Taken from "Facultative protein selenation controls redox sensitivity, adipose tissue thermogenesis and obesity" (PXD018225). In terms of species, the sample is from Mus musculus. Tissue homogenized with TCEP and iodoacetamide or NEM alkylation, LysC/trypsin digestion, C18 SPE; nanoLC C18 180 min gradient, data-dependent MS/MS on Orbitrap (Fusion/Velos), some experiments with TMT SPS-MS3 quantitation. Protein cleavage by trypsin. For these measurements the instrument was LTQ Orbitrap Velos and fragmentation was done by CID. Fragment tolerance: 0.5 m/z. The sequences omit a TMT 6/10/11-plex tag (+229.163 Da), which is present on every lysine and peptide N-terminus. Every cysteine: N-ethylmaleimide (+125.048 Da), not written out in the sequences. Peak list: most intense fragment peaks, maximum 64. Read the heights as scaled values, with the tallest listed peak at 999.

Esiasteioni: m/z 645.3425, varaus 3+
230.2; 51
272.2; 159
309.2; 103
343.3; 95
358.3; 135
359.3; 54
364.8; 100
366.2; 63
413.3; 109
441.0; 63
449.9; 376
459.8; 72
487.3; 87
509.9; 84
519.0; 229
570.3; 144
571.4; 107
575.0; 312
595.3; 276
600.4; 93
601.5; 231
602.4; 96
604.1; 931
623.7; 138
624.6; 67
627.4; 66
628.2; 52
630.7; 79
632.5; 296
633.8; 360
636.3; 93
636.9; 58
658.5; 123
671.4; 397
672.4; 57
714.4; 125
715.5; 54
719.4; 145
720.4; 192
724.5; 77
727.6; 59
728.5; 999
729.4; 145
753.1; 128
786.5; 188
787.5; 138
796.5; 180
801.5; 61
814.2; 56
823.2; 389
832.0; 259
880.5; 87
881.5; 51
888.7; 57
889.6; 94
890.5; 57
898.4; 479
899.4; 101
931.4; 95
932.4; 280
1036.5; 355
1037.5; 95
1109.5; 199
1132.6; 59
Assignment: QAGGGAGPPNPSLNGSAPR (prob. 0.99)
Mods: only the fixed ones
Precursor mass error: +4.5 ppm
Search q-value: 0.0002
Neutral mass: 1933.006 Da
Order taken from the database: A2-G5, P9-N10, L13-N14, P18-R19
Marked peaks: y2 (272.2) | y3 (343.3) | y5 (487.3) | y7 (714.4) | y8 (801.5) | y9 (898.4) | y9²⁺ (449.9) | y11 (1109.5) | y12²⁺ (604.1) | y13²⁺ (632.5) | b1 (358.3) | b5 (600.4) | b6 (671.4) | b7 (728.5) | b10 (1036.5) | b10²⁺ (519.0) | b14²⁺ (724.5) | b15²⁺ (753.1) | b16²⁺ (796.5) | b17²⁺ (832.0) | b10-H2O²⁺ (509.9) | b13-H2O²⁺ (658.5) | b17-H2O²⁺ (823.2) | b18²⁺ or y9-H2O (880.5) | b6 iso1 (672.4) | b7 iso1 (729.4) | y9 iso1 (899.4) | b10 iso1 (1037.5)